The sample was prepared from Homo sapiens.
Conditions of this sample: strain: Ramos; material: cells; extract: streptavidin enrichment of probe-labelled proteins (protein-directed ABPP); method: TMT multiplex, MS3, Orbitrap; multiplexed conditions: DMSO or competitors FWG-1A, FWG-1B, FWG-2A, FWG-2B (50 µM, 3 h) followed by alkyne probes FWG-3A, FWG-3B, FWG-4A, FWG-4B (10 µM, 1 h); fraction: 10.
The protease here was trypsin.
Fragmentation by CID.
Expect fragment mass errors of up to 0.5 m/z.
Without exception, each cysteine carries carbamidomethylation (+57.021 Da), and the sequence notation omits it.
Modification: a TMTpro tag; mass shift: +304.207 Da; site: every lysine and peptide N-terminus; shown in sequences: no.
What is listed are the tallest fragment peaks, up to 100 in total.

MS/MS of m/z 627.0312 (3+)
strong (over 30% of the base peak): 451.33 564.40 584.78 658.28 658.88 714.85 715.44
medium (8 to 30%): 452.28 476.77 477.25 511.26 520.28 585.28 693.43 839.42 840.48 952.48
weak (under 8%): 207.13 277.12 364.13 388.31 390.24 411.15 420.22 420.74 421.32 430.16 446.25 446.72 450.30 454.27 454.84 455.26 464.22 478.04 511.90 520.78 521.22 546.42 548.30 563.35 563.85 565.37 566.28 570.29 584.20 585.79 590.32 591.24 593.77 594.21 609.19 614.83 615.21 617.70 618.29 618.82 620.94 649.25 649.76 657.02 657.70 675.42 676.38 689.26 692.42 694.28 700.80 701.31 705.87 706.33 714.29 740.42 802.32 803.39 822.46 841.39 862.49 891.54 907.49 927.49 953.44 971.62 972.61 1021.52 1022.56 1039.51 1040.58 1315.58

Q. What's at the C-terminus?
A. Residue: lysine (K).

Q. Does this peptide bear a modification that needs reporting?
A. No, none to report.

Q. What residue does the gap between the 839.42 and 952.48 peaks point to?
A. Spacing 113.06 -> leucine or isoleucine (L/I), residue mass 113.08.

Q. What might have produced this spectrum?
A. FNSSVLSFEIK
Conf.: near certain

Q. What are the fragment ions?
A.
ion	m/z
y1	451.33
b9++	658.28
y2	564.40
b8-H2O++	584.78
y3	693.43
b7-H2O++	511.26
b6	952.48
b5	839.42
b7++	520.28
b6++	476.77
y4	840.48
y2 isotope	565.37
b7	1039.51
b8++	593.77
y3 isotope	694.28
y10++	714.29
b7-H2O	1021.52
b6 isotope	953.44
b5++	420.22
y5	927.49
y3-H2O	675.42
y5++	464.22
b7-H2O isotope	1022.56
y4 isotope	841.39
y3-H2O isotope	676.38